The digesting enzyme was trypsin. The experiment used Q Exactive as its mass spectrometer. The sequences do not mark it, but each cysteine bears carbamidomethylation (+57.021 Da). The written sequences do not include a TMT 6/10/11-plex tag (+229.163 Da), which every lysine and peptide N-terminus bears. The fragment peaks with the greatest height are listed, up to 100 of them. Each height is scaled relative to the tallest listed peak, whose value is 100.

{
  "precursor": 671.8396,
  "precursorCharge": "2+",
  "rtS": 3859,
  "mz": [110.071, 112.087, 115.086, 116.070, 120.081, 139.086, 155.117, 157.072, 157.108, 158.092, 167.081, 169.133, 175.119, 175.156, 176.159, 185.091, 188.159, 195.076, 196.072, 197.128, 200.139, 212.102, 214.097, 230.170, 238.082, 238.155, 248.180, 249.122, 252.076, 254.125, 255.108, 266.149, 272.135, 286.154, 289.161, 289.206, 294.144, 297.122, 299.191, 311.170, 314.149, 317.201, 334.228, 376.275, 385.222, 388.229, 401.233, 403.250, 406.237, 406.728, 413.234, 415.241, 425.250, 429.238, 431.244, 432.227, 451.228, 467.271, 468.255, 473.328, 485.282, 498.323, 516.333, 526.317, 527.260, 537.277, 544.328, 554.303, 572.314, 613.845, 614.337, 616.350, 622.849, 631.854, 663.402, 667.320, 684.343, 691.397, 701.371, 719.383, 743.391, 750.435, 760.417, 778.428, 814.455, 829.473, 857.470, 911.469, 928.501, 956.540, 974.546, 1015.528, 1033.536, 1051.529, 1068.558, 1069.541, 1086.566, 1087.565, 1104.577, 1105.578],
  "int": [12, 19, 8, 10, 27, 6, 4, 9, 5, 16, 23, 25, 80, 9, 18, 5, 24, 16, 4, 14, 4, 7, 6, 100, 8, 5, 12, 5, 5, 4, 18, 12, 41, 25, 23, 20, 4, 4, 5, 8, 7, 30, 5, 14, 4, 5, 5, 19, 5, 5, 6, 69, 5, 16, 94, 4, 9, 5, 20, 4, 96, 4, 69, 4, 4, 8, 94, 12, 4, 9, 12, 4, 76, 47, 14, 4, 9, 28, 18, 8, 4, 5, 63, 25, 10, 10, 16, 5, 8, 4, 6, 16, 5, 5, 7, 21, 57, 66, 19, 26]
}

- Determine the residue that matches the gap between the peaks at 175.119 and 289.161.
  That is a gap of 114.042, so it matches asparagine (N) (residue mass 114.043).

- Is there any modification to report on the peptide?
  The answer is yes: phosphorylation on S5.

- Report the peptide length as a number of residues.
  Residues: 9.

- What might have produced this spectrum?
  #1 SNLFS[Phospho]PVNR, probability 99%

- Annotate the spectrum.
  112.087 = imm R-NH3 | 120.081 = imm F | 157.108 = y1-H2O | 158.092 = y1-NH3 | 169.133 = internal-PV-CO | 175.119 = y1 | 197.128 = internal-PV | 230.170 = intact tag | 272.135 = y2-NH3 | 289.161 = y2 | 289.206 = a1 | 311.170 = internal-PVN | 317.201 = b1 | 388.229 = y3 | 403.250 = a2 | 413.234 = b2-H2O | 431.244 = b2 | 467.271 = y4-H2O | 468.255 = y4-NH3 | 485.282 = y4 | 516.333 = a3 | 526.317 = b3-H2O | 544.328 = b3 | 554.303 = y5-H3PO4 | 622.849 = parent-H3PO4++ | 663.402 = a4 | 691.397 = b4 | 701.371 = y6-H3PO4 | 760.417 = b5-H3PO4 | 814.455 = y7-H3PO4 | 857.470 = b6-H3PO4 | 928.501 = y8-H3PO4 | 956.540 = b7-H3PO4

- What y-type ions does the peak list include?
  y1, y2, y3 and y4.

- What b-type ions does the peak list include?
  b1, b2, b3 and b4.

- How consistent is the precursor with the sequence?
  That is an error of +0.1 ppm, since the calculated m/z is 671.8395.

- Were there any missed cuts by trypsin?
  Count: 0.